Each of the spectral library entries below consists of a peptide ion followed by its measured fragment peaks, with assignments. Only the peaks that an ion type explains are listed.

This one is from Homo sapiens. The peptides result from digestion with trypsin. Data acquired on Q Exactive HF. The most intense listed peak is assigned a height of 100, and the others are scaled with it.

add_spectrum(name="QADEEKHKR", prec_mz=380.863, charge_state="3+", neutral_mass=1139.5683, peaks={440.272: (100, "y_3+"), 175.119: (87, "y_1+"), 404.725: (71, "y_6-H2O++"), 303.214: (63, "y_2+"), 374.859: (56, "prec-H2O+++"), 220.640: (55, "y_3++"), 471.243: (55, "y_7++"), 110.072: (36, "immonium H"), 340.204: (32, "y_5-H2O++"), 297.119: (31, "b_3-H2O+"), 568.369: (29, "y_4+"), 183.077: (27, "b_2-NH3+"), 284.688: (25, "y_4++"), 349.209: (23, "y_5++"), 182.093: (23, "b_2-H2O+"), 413.730: (22, "y_6++"), 426.161: (22, "b_4-H2O+"), 102.055: (21, "immonium E"), 245.078: (20, "int(DE)"), 266.161: (16, "int(KH)"), 555.204: (15, "b_5-H2O+"), 462.236: (15, "y_7-H2O++"), 697.413: (15, "y_5+"), 217.082: (14, "int(DE-CO)"), 506.762: (13, "y_8++"), 101.071: (9, "a_1+"), 423.245: (9, "y_3-NH3+"), 187.072: (8, "int(AD)"), 683.297: (7, "b_6-H2O+"), 298.102: (7, "b_3-NH3+"), 276.175: (5, "y_4-NH3++"), 112.087: (4, "immonium R-NH3"), 314.498: (3, "y_7+++"), 159.076: (3, "int(AD-CO)"), 286.186: (3, "y_2-NH3+"), 374.121: (3, "int(DEE)")})
Estimated probability: 99%

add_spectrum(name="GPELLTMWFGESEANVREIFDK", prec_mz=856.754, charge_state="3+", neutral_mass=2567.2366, peaks={284.124: (100, "b_3+"), 155.082: (60, "b_2+"), 820.895: (57, "y_14++"), 159.092: (57, "immonium W"), 1493.725: (50, "y_13+"), 1029.978: (48, "y_17++"), 127.087: (48, "a_2+"), 262.140: (37, "y_2+"), 340.187: (21, "int(PEL)"), 369.212: (20, "a_4+"), 913.940: (20, "y_15++"), 397.209: (19, "b_4+"), 227.104: (18, "int(PE)"), 233.096: (15, "int(TM)"), 1307.673: (15, "y_11+"), 409.210: (15, "y_3+"), 120.081: (12, "immonium F"), 807.440: (11, "y_6+"), 243.135: (10, "int(EL)"), 256.131: (9, "a_3+"), 505.271: (9, "y_4-NH3+"), 1020.549: (9, "y_8+")})
Estimated probability: 99%

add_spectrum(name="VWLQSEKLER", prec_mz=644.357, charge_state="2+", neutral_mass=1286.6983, peaks={1002.559: (100, "y_8+"), 286.156: (77, "b_2+"), 272.175: (75, "int(WL-CO)"), 761.418: (56, "y_6+"), 258.160: (52, "a_2+"), 175.118: (44, "y_1+"), 159.092: (30, "immonium W"), 889.476: (29, "y_7+"), 501.781: (20, "y_8++"), 594.819: (20, "y_9++"), 300.171: (20, "int(WL)"), 545.344: (15, "y_4+")})
Estimated probability: 99%

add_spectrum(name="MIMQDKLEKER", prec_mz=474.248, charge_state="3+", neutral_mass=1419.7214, peaks={217.137: (100, "a_2+"), 588.806: (52, "y_9++"), 104.053: (48, "immonium M"), 674.384: (26, "y_5+"), 514.775: (26, "y_8-NH3++"), 175.119: (25, "y_1+"), 917.500: (25, "y_7+"), 561.300: (21, "y_4+"), 514.284: (20, "y_8-H2O++"), 432.257: (16, "y_3+"), 802.470: (14, "y_6+"), 645.351: (13, "y_10++"), 245.131: (12, "b_2+"), 523.285: (9, "y_8++"), 459.255: (9, "y_7++"), 1045.558: (5, "y_8+"), 260.105: (5, "int(MQ)"), 304.160: (4, "y_2+"), 101.071: (4, "immonium Q"), 579.801: (4, "y_9-H2O++"), 244.093: (4, "int(QD)"), 401.742: (4, "y_6++"), 158.092: (3, "y_1-NH3+"), 244.130: (2, "int(DK)")})
Estimated probability: 99%

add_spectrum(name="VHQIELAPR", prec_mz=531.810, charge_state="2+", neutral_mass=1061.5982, peaks={175.119: (100, "y_1+"), 110.072: (90, "immonium H"), 826.480: (78, "y_7+"), 237.134: (72, "b_2+"), 698.419: (48, "y_6+"), 158.092: (38, "y_1-NH3+"), 101.071: (33, "immonium Q"), 255.144: (20, "y_2-NH3+"), 482.270: (16, "y_8++"), 456.290: (14, "y_4+"), 585.333: (14, "y_5+"), 365.192: (13, "b_3+"), 102.055: (12, "immonium E"), 272.171: (11, "y_2+"), 112.088: (10, "immonium R-NH3")})
Estimated probability: 90%